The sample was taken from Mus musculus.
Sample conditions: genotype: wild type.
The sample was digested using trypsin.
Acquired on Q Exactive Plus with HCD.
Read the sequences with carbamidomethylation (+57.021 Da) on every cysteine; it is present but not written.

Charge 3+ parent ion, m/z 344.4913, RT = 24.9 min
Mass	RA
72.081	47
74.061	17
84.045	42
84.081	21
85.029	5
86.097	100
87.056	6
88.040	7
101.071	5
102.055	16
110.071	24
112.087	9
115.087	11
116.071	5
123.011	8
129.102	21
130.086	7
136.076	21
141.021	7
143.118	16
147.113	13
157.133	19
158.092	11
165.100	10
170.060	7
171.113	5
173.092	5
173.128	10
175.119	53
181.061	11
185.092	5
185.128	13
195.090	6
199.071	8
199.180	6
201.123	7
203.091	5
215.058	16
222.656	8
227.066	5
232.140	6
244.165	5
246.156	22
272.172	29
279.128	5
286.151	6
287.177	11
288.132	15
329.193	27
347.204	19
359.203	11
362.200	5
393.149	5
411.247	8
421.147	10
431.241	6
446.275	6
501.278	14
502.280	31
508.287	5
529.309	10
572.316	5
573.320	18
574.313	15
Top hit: EDGHM(+15.99)VTAR (99%)
Molecular formula: C40H66N14O16S
Precursor error: +1.8 ppm
Bond coverage: 4 of 8
Protein: Mitochondrial amidoxime reducing component 2 (Mtarc2, Q922Q1)
Protein positions: 98-106
Organism: Mus musculus
Precursor neutral mass: 1030.452 Da
Explained peaks:
175.119	y1
72.081	imm. V
84.045	imm. E-18
329.193	y3-18
110.071	imm. H
246.156	y2
347.204	y3
74.061	imm. T
102.055	a1
158.092	y1-17
165.100	y3-18(2+)
529.309	y5-64
421.147	b4-18
112.087	imm. R-17
88.040	imm. D
446.275	y4
227.066	b2-18